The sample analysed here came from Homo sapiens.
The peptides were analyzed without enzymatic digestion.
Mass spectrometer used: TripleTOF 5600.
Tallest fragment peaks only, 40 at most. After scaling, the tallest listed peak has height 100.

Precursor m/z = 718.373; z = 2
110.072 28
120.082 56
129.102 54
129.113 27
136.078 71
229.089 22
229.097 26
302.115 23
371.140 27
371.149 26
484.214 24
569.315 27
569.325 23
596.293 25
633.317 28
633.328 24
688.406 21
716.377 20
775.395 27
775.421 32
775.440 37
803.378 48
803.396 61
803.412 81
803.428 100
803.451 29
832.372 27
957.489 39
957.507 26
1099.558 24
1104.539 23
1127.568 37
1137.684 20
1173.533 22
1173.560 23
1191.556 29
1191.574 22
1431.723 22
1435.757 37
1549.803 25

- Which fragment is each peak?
  633.33 y6
229.10 b3 +GGN
569.32 b6 +IAR
716.38 b7 +F
803.41 b8 +S
957.49 b10 +PG
1104.54 b11 +M[+15.9949]
1191.56 b12 +S
596.29 b12(2+)
569.33 y6-CH4SO
803.43 y8-CH4SO
1127.57 b12-CH4SO
1173.56 b12-H2O
775.42 a8
302.12 int(PGM[+15.9949])
120.08 imm(F)
129.11 imm(R)

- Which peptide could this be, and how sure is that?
  GGNIARFSPGM[+15.9949]SIL
Conf.: very strong, 99%

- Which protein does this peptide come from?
  Complement receptor type 2 (CR2, P20023), residues 864 to 877.

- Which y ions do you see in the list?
  y6.

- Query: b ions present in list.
  b3, b6, b7, b8, b10, b11 and b12.